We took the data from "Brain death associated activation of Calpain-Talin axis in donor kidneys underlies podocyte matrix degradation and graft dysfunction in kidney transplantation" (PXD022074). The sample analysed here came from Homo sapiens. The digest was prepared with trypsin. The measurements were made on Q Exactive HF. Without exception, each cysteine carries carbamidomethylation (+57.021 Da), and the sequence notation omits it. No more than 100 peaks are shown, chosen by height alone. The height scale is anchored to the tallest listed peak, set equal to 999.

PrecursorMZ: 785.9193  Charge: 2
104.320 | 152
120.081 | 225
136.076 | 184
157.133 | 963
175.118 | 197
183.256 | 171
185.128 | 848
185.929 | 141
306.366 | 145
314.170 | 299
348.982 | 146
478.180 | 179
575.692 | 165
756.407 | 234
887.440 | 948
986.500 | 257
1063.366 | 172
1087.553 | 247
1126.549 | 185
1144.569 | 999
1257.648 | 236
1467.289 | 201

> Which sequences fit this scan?
ALELGTVMTVFSFR
Reliability: very strong

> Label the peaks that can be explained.
175.118 -> y1 | 756.407 -> y6 | 887.440 -> y7 | 986.500 -> y8 | 1087.553 -> y9 | 1144.569 -> y10 | 1257.648 -> y11 | 185.128 -> b2 | 314.170 -> b3 | 1126.549 -> y10-H2O | 157.133 -> a2 | 120.081 -> immonium F

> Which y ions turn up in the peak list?
y1, y6, y7, y8, y9, y10 and y11.

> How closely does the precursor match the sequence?
Against the calculated m/z of 785.9185, the error is +1.0 ppm.

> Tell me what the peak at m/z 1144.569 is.
The signal at m/z 1144.569 corresponds to y10, namely the last 10 residues (GTVMTVFSFR), charge 1+.